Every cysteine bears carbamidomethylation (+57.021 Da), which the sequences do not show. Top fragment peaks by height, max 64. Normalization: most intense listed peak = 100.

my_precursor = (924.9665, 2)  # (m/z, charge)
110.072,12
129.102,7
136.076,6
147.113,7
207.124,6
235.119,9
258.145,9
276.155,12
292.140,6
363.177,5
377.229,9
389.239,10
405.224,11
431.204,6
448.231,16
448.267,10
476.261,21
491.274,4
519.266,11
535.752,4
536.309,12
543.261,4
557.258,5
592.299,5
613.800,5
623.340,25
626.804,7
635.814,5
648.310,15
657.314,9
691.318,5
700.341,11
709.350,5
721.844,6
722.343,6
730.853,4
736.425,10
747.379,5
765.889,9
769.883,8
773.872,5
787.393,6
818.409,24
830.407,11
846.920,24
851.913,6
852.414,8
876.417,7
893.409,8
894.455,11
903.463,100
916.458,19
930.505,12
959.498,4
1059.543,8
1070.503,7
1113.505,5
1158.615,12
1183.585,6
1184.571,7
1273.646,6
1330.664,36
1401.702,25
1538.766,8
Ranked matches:
* (+43.01)-LGPHAGDVEGHLSFLEK [99%]
Formula: C82H125N23O26
Backbone bonds with an ion: 15 of 16
Protein: Apolipoprotein A-IV (APOA4, P06727)
Order taken from the database: G10-H11
What each peak is:
mz,ion
110.072,imm H
129.102,a1
147.113,y1
207.124,int(PH-CO)
235.119,int(PH)
258.145,y2-H2O
276.155,y2
292.140,int(GPH)
363.177,int(GPHA)
389.239,y3
448.231,b4
491.274,a5
519.266,b5
536.309,y4
557.258,b11++
613.800,b12++
623.340,y5
648.310,b13-H2O++
657.314,b13++
691.318,b7
721.844,b14-H2O++
722.343,b14-H2O++ iso1
730.853,b14++
736.425,y6
769.883,y14++
787.393,b15++
818.409,y15++
846.920,y16++
851.913,b16++
852.414,b16++ iso1
916.458,precursor-NH3++
930.505,y8
1059.543,y9
1113.505,b11
1158.615,y10
1273.646,y11
1330.664,y12
1401.702,y13
1538.766,y14

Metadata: Source organism: Homo sapiens. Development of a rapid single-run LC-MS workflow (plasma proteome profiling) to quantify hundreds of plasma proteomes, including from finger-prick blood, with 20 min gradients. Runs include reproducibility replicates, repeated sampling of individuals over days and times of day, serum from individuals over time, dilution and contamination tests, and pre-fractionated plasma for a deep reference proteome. Experimental condition: extract: depleted plasma, basic reversed-phase peptide fraction; fraction: 1. Digestion enzyme: trypsin. Fragmentation = HCD.